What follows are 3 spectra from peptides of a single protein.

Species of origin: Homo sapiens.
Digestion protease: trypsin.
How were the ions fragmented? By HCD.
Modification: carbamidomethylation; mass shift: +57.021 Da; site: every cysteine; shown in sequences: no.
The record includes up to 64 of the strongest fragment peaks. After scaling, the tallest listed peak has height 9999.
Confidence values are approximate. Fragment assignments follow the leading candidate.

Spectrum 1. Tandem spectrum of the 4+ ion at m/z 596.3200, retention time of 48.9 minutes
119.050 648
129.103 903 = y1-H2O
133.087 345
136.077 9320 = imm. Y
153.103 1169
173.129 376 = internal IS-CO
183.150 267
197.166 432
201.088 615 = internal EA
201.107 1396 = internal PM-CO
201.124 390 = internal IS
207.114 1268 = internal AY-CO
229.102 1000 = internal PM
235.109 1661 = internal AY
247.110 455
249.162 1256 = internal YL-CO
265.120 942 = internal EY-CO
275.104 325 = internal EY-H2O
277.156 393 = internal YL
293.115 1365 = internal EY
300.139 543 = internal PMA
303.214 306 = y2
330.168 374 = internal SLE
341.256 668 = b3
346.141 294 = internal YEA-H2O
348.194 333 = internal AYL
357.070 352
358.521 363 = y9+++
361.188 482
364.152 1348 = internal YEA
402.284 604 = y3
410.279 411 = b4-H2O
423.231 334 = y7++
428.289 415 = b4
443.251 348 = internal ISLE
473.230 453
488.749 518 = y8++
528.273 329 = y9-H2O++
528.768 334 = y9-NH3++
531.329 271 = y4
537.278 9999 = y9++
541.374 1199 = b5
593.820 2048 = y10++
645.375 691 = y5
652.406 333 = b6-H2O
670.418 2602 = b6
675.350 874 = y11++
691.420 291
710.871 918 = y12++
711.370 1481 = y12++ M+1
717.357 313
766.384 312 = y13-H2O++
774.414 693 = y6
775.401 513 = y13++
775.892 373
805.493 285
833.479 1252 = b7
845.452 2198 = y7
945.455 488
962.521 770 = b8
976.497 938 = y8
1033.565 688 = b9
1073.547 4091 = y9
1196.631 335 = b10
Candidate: KVISLEYEAYLPMAENEVRK
Estimated confidence: 99%
Alternatives: -

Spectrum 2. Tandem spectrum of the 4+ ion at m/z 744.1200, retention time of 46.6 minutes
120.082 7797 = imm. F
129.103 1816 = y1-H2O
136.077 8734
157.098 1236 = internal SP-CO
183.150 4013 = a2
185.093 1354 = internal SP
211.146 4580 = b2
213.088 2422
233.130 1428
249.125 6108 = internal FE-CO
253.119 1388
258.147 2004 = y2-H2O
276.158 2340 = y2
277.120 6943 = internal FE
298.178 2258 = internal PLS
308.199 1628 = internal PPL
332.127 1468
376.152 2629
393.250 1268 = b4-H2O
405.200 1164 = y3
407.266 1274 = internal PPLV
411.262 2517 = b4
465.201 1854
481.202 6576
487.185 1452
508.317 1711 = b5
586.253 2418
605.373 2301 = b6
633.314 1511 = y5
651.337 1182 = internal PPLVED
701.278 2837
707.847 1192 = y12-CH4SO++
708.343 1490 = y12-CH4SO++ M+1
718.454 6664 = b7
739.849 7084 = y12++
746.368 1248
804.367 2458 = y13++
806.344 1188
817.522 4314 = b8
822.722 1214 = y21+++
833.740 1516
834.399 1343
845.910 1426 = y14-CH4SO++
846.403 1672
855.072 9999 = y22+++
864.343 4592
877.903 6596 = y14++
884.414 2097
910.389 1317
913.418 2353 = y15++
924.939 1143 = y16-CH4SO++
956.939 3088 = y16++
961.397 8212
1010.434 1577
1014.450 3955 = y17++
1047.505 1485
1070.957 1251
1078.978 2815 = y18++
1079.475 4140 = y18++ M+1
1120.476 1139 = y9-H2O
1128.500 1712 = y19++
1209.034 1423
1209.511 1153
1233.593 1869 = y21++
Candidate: LPLSPPLVEDSAFEPSRKDM(ox)DEVEEK
Estimated confidence: 98%
Alternatives: -

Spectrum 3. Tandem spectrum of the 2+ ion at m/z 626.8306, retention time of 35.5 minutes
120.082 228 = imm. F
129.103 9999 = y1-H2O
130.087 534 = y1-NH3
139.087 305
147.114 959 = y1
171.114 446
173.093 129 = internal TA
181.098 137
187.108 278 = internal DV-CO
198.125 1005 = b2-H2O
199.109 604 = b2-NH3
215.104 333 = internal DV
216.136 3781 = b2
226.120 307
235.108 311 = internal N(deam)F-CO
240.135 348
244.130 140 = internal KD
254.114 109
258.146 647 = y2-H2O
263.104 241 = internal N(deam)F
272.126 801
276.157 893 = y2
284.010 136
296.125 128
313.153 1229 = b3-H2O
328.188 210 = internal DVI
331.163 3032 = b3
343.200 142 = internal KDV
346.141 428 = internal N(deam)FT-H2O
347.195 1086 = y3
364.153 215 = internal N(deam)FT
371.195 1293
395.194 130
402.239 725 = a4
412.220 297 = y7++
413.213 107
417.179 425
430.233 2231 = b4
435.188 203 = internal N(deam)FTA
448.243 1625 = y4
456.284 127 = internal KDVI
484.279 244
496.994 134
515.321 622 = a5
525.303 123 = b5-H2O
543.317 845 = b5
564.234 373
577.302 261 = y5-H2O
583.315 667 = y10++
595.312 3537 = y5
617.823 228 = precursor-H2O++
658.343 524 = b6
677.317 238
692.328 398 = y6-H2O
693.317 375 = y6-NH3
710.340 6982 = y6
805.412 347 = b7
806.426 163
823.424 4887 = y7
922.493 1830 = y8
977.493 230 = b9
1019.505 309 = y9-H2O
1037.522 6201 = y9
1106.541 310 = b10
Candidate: SKDVIN(deam)FTAEK
Estimated confidence: 99%
Alternatives: -

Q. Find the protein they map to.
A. Molybdopterin synthase catalytic subunit (MOCS2, O96007).

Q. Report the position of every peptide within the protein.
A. LPLSPPLVEDSAFEPSRKDMDEVEEK (17-42), SKDVINFTAEK (43-53), KVISLEYEAYLPMAENEVRK (86-105).

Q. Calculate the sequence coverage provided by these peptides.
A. 30% of the protein: 57 of 188 residues.